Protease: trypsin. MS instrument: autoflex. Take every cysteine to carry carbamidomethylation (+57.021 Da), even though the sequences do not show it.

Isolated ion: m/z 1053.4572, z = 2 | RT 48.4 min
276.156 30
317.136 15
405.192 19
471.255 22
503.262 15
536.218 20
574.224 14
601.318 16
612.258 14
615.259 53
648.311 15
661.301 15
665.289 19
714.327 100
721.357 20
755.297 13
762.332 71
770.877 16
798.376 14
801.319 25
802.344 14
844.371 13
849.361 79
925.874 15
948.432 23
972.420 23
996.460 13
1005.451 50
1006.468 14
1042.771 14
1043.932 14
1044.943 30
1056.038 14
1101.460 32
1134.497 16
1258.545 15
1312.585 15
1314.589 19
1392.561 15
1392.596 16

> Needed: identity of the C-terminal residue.
Lysine, symbol K.

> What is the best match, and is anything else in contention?
DEIQEVEEEGVSPMEEEK
Match probability: 0.99
Not ruled out: none

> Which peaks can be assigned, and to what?
276.156: y2; 405.192: y3; 615.259: b5; 665.289: y5; 714.327: b6; 762.332: y6; 802.344: y14-NH3²⁺; 849.361: y7; 948.432: y8; 972.420: b8; 1005.451: y9; 1044.943: parent-NH3²⁺; 1101.460: b9; 1134.497: y10; 1392.596: y12

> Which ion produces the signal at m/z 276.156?
The signal at m/z 276.156 is annotated y2: the last 2 residues (EK), charge 1+.

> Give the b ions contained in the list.
b5, b6, b8 and b9.